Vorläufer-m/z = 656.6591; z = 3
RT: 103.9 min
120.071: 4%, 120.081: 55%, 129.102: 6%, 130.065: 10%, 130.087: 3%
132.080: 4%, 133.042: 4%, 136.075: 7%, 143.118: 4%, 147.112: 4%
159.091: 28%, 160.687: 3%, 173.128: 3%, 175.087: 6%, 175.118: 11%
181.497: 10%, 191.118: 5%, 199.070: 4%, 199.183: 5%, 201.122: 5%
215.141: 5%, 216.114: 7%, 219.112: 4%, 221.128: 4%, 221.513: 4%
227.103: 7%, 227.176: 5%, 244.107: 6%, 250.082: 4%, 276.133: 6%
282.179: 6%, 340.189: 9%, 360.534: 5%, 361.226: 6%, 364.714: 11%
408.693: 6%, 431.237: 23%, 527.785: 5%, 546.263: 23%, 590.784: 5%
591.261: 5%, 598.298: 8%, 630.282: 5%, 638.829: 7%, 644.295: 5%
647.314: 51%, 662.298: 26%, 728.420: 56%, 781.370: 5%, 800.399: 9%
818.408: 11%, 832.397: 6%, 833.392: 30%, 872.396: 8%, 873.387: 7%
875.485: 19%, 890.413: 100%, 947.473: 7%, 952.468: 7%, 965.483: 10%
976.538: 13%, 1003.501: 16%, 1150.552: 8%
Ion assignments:
- y1 +R, 175.118
- y3 +QQ, 431.237
- y4 +D, 546.263
- y5 +T, 647.314
- y6 +W, 833.392
- y7 +G, 890.413
- y8 +L, 1003.501
- y9 +F, 1150.552
- b2 +FA, 219.112
- b3 +G, 276.133
- b9, 818.408
- b10 +F, 965.483
- y5-NH3, 630.282
- y6-NH3^2+, 408.693
- y7-H2O, 872.396
- y7-NH3, 873.387
- y14-H2O^2+, 781.370
- b9-H2O, 800.399
- b10-H2O, 947.473
- a2, 191.118
- internal GW-CO, 216.114
- internal GW, 244.107
- F immonium, 120.081
- W immonium, 159.091
Putative peptide: FAGIGGVSEFLGWTDQQR
Posterior probability: 99%
Next best: none close
Modifications: none | Monoisotopic mass: 1966.9537 Da | Bond coverage: 10 of 17 | Protein: Rhodanese-like domain-containing protein 11 (KIW84_053472, A0A9D4WSS5) | Location: 228-245 | Organism: Pisum sativum

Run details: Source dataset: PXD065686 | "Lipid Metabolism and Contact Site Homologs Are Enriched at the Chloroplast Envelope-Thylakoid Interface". Sampled organism(s): Lathyrus oleraceus. Sample details: material: chloroplast membrane fraction; extract: sucrose gradient membrane fraction, in-gel tryptic digest. For digestion, trypsin was used. What were the spectra measured on? Orbitrap Eclipse.